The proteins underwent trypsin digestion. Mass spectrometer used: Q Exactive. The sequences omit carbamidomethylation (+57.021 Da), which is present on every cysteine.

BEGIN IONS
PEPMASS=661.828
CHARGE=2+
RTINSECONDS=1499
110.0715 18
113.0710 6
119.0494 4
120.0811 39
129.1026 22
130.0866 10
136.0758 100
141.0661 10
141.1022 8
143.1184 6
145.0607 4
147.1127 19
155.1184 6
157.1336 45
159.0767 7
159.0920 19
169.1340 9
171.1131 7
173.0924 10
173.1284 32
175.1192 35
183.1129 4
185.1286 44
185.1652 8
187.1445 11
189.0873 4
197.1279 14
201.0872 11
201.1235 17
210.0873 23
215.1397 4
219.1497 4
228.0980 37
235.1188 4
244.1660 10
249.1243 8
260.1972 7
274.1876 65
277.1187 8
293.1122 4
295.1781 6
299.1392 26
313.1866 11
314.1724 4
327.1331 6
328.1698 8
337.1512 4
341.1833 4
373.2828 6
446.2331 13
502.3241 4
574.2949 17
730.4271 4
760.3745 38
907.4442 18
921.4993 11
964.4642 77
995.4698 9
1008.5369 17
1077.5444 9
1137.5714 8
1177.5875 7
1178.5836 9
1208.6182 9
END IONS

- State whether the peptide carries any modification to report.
  Negative.

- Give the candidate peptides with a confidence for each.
  GTSIGFWQGDVR
Confidence: 0.99

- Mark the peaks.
  y1: 175.12
y2: 274.19
y4: 446.23
y5: 574.29
y6: 760.37
y7: 907.44
y8: 964.46
y9: 1077.54
b2: 159.08
b2-H2O: 141.07
b3-H2O: 228.10
b4-H2O: 341.18
immonium F: 120.08
immonium W: 159.09

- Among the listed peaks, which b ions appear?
  b2.

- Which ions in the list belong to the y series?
  y1, y2, y4, y5, y6, y7, y8 and y9.

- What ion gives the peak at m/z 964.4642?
  For m/z 964.4642, the assignment is y8: the last 8 residues (GFWQGDVR), charge 1+.

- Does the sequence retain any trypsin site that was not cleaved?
  The peptide contains none.